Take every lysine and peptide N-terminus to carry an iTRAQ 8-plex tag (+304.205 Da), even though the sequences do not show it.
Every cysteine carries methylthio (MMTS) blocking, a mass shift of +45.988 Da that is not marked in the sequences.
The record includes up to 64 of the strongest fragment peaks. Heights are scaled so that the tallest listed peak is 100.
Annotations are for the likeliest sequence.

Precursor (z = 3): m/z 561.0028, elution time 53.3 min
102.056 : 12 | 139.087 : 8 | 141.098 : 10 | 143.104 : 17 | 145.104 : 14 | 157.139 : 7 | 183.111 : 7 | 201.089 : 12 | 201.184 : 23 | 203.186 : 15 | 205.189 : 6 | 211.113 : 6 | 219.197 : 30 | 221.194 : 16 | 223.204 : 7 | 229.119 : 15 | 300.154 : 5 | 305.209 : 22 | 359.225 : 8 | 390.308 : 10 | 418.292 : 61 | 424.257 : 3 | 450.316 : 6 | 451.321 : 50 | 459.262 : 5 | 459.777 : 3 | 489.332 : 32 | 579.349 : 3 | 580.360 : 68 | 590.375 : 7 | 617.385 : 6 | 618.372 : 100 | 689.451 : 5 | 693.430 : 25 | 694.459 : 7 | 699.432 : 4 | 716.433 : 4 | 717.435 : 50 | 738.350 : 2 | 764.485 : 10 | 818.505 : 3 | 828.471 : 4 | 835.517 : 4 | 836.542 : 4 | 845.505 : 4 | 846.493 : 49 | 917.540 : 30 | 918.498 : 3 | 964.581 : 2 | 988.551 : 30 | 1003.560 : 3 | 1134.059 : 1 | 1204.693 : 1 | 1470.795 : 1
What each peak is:
451.321,y1 +K
580.360,y2 +E
764.485,y4 +AL
835.517,y5 +A
964.581,y6 +E
418.292,b1 +L
489.332,b2 +A
618.372,b3 +E
717.435,b4 +V
846.493,b5 +E
917.540,b6 +A
988.551,b7 +A
818.505,y5-17
699.432,b4-18
828.471,b5-18
390.308,a1
590.375,a3
689.451,a4
201.089,int. AE
229.119,int. EV
300.154,int. AEV
102.056,imm. E
Rank 1: LAEVEAALEK
Est. probability: 0.99
Alternatives: none found
PTMs: only the fixed ones | Formula: C61[13C]14H129N17[15N]2O23 | Matched intensity: 67% | Bonds covered: 9 of 9 | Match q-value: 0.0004 | Protein: Plectin (PLEC, Q15149) | Position in protein: 1499-1508

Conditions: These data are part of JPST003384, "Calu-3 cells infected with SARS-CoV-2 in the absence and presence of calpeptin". Sample: Homo sapiens. Experimental condition: strain: Calu-3; material: cells. Cleaved with trypsin. Mass spectrometer: TripleTOF 5600.